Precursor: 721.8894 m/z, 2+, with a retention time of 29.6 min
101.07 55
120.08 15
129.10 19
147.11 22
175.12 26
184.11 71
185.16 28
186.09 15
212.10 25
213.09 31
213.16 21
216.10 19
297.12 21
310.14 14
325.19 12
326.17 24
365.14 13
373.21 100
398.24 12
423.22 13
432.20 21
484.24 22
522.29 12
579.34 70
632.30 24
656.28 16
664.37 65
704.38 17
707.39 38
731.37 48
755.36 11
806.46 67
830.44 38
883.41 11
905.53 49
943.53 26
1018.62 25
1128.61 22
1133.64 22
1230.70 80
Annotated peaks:
175.12 → y1 +R
579.34 → y5
707.39 → y6 +Q
806.46 → y7 +V
905.53 → y8 +V
1018.62 → y9 +I
1133.64 → y10 +D
1230.70 → y11 +P
664.37 → y12++ +P
213.09 → b2 +N(+0.98)P
310.14 → b3 +P
325.19 → VQP internal
326.17 → PDI internal
423.22 → PPDI internal
522.29 → PPDIV internal
101.07 → imm(Q)
Likeliest peptide: N(+0.98)PPDIVVQPGHIR
Posterior probability: 99%
Modifications: deamidation on N1
Molecular formula: C64H103N19O19
Calculated monoisotopic mass: 1441.7678 Da
Precursor error: -2.4 ppm
Intensity explained: 49%
Backbone bonds with an ion: 9 of 12
Protein: Myelin protein zero-like protein 1 (MPZL1, O95297)
Location: 139-151
Species: Homo sapiens
Neutral mass: 1441.764 Da
Order not shown by the fragments: P9-I12

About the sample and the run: The sample was obtained from Homo sapiens. Recorded for this sample: run type: fraction series; strain: HCCLM3; material: cells; health: hepatocellular carcinoma; method: Q Exactive, data-dependent LC-MS/MS. Fragmented using HCD.